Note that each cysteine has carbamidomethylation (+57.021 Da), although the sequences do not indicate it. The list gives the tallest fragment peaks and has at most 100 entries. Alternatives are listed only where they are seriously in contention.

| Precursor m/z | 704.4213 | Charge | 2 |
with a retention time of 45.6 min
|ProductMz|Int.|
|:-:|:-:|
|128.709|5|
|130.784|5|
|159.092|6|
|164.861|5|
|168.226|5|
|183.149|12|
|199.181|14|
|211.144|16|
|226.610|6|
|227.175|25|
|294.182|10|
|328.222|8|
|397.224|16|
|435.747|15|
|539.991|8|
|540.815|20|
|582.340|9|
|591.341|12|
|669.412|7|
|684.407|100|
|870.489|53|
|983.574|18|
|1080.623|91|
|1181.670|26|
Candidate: ILTPLWPLAIDR
How sure: 0.90
Backbone bonds with an ion: 5 of 11
Protein: DUF5615 domain-containing protein (FEAC_08810, A0A0D8FYJ4)
Position in protein: 87-98
Organism: Ferrimicrobium acidiphilum
Precursor neutral mass: 1406.828 Da
Explained peaks: y6 684.407, y7 870.489, y7 2+ 435.747, y8 983.574, y9 1080.623, y9 2+ 540.815, y10 1181.670, y10 2+ 591.341, b2 227.175, b3 328.222, y10-H2O 2+ 582.340, a2 199.181, internal PL-CO 183.149, internal PL 211.144, internal PLW 397.224, immonium W 159.092

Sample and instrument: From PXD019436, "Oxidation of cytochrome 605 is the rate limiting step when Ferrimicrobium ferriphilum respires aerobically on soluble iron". The specimen is from Ferrimicrobium acidiphilum DSM 19497. Proteolytic enzyme: trypsin. Acquired on Orbitrap Fusion with HCD.